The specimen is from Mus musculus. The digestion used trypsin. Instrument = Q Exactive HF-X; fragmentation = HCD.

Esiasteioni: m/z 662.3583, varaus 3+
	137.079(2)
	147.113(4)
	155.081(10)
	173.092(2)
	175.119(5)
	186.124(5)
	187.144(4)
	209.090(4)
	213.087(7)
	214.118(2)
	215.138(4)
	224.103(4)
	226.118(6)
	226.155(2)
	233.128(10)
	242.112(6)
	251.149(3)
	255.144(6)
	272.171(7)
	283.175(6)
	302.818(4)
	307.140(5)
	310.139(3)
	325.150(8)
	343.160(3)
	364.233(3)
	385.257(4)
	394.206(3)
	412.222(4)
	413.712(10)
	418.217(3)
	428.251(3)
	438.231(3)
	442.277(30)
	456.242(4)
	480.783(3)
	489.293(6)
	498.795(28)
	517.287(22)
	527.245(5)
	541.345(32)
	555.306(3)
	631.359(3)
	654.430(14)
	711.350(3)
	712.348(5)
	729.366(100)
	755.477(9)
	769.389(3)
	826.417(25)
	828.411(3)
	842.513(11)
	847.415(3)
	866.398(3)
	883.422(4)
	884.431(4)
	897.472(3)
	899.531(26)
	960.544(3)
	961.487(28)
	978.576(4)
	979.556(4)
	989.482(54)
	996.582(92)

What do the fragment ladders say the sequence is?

The neutral mass calculated from the precursor m/z 662.3583 and charge 3+ is 1984.053 Da.

Here is the y series, read from the C-terminus and starting from water plus a proton (19.018):
y1 175.119: +156.101 = R
y2 272.171: +97.052 = P
y3 385.257: +113.086 = L/I
y4 442.277: +57.020 = G
y5 541.345: +99.068 = V
y6 654.430: +113.085 = L/I
y7 755.477: +101.047 = T
y8 842.513: +87.036 = S
y9 899.531: +57.018 = G
y10 996.582: +97.051 = P
Gap from the last y ion to MH+: 988.48 = a gap, left open

b ladder from the N-terminus, baseline proton = 1.007:
b 418.217: +417.210 = a gap, left open
b 517.287: +99.070 = V
b 729.366: +212.079 = perhaps D + P (order unknown)
b 826.417: +97.051 = P
b 989.482: +163.065 = Y

From these steps alone: [gap 417.210]V[gap 212.079]PYPGSTLVGLPR. L stands for leucine or isoleucine, which have the same mass.

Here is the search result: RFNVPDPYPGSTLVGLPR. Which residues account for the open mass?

RFN weighs 417.212, for the gap of 417.210.
PD weighs 212.080, for the gap of 212.079.
The peptide's calculated mass is 1984.053 Da.

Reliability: 0.99
Peaks accounted for:
175.119  y1
272.171  y2
385.257  y3
442.277  y4
541.345  y5
654.430  y6
755.477  y7
842.513  y8
899.531  y9
996.582  y10
498.795  y10^2+
418.217  b3
517.287  b4
729.366  b6
826.417  b7
413.712  b7^2+
989.482  b8
255.144  y2-NH3
978.576  y10-H2O
979.556  y10-NH3
711.350  b6-H2O
897.472  b17-NH3^2+
489.293  a4
961.487  a8
155.081  int. PG
186.124  int. NV-CO
187.144  int. TL-CO
213.087  int. PD
214.118  int. NV
215.138  int. TL
224.103  int. PGS-H2O
242.112  int. PGS
310.139  int. PDP
343.160  int. PGST
456.242  int. PGSTL